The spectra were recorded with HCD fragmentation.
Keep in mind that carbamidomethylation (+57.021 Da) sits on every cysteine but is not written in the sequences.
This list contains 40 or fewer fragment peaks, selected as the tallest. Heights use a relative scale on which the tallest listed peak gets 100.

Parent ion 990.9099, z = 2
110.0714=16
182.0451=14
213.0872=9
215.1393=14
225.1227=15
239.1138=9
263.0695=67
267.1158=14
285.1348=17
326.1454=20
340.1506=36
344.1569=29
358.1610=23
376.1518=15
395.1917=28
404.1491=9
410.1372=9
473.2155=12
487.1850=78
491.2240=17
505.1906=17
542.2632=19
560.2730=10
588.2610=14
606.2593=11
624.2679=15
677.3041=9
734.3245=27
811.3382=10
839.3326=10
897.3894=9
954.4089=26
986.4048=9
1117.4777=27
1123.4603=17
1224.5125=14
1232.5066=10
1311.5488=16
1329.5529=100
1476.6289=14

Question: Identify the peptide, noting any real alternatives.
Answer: ELDM(ox)FPDYGYGWFHTS
Match confidence: confident, 99%

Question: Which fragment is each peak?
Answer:
m/z 344.1569: y3
m/z 491.2240: y4
m/z 677.3041: y5
m/z 734.3245: y6
m/z 897.3894: y7
m/z 954.4089: y8
m/z 1117.4777: y9
m/z 1232.5066: y10
m/z 1329.5529: y11
m/z 1476.6289: y12
m/z 358.1610: b3
m/z 505.1906: b4
m/z 326.1454: y3-H2O
m/z 473.2155: y4-H2O
m/z 1311.5488: y11-H2O
m/z 225.1227: b2-H2O
m/z 340.1506: b3-H2O
m/z 487.1850: b4-H2O
m/z 215.1393: a2
m/z 213.0872: internal PD
m/z 239.1138: internal HT
m/z 263.0695: internal DM(ox)
m/z 285.1348: internal FH
m/z 376.1518: internal LDM(ox)
m/z 410.1372: internal DM(ox)F
m/z 110.0714: H immonium